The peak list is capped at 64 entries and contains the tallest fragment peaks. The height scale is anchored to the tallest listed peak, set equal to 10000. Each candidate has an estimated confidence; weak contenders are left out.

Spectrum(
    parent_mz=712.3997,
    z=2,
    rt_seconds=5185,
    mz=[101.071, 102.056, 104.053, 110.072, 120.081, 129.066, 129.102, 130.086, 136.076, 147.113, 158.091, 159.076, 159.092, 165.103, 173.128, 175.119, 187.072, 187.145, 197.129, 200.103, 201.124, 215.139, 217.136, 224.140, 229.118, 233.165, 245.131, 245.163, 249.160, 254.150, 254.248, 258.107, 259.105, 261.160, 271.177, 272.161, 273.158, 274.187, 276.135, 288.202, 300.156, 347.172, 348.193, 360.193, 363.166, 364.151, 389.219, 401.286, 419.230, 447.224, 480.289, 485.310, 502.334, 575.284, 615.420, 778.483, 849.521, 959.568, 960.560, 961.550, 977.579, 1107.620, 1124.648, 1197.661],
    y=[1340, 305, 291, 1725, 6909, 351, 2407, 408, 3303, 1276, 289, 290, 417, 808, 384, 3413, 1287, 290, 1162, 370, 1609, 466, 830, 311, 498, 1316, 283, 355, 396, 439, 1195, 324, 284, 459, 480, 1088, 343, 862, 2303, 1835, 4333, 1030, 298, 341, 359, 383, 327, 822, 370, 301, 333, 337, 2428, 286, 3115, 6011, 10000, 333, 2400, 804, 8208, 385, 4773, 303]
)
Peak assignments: y1 = 175.119, y2 = 288.202, y3 = 401.286, y4 = 502.334, y5 = 615.420, y6 = 778.483, y7 = 849.521, y8 = 977.579, y9 = 1124.648, b2 = 187.072, b3 = 300.156, b4 = 447.224, b5 = 575.284, y1-NH3 = 158.091, y2-NH3 = 271.177, y4-NH3 = 485.310, y8-H2O = 959.568, y8-NH3 = 960.560, y8-H2O++ = 480.289, y9-NH3 = 1107.620, a2 = 159.076, a3 = 272.161, a4 = 419.230, int(IT-CO) = 187.145, int(IT-H2O) = 197.129, int(QA) = 200.103, int(DI-CO) = 201.124, int(IT) = 215.139, int(DI) = 229.118, int(IF-CO) = 233.165, int(IF) = 261.160, int(FQ) = 276.135, int(FQA) = 347.172, int(AYI) = 348.193, int(QAY) = 363.166, int(IFQ) = 389.219, imm. Q = 101.071, imm. F = 120.081, imm. Y = 136.076
Likeliest peptide: ADIFQAYITLLR
Reliability: 99%
Molecular formula: C67H106N16O18
Precursor mass error: -1.6 ppm
Matched intensity: 83%
Cleavages seen: 10 of 11
Protein: Uncharacterized protein (DPMN_021268, A0A9D4NNH3)
Protein's organism: Dreissena polymorpha
Residues whose order the peaks leave open: A1-D2

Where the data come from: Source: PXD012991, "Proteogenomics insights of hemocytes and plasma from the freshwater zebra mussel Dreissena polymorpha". The biological source of the sample is Dreissena polymorpha. The peptides result from digestion with trypsin. MS used: Q Exactive.